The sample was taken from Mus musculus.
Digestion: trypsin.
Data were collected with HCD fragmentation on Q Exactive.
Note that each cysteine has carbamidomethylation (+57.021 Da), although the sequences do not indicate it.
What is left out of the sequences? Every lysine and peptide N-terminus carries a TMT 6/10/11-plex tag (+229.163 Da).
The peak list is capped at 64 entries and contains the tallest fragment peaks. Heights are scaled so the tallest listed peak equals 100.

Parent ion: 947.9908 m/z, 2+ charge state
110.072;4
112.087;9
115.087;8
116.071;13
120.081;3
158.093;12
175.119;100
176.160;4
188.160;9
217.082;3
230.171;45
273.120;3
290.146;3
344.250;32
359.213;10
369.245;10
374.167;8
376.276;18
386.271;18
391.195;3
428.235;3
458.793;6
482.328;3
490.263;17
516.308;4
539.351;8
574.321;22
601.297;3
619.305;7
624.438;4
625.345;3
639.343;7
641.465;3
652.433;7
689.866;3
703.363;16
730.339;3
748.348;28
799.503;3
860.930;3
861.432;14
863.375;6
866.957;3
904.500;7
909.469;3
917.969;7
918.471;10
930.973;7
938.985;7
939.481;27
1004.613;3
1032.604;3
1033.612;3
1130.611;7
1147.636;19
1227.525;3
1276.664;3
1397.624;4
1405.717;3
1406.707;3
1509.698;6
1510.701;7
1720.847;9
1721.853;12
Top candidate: RIGIFSEN(+0.98)EEVTDR, probability 99%
Mass error: +1.9 ppm
Matched intensity: 69%
From protein: Sarcoplasmic/endoplasmic reticulum calcium ATPase 1 (Atp2a1, Q8R429)
Organism: Mus musculus
Stretches of unproven order: I2-E7
Identified fragments:
mz,ion
112.087,imm. R-NH3
120.081,imm. F
158.093,y1-NH3
175.119,y1
217.082,int(SE)
230.171,intact tag
273.120,y2-NH3
290.146,y2
374.167,y3-NH3
386.271,b1
391.195,y3
482.328,b2-NH3
490.263,y4
539.351,b3-NH3
574.321,b8 2+
601.297,y5-H2O
619.305,y5
652.433,b4-NH3
703.363,b10 2+
730.339,y6-H2O
748.348,y6
799.503,b5-NH3
860.930,b13 2+
863.375,y7
938.985,precursor-H2O 2+
939.481,precursor-NH3 2+
1004.613,a7
1032.604,b7
1033.612,b7 iso1
1130.611,b8-NH3
1147.636,b8
1276.664,b9
1405.717,b10
1509.698,y13
1510.701,y13 iso1
1720.847,b13
1721.853,b13 iso1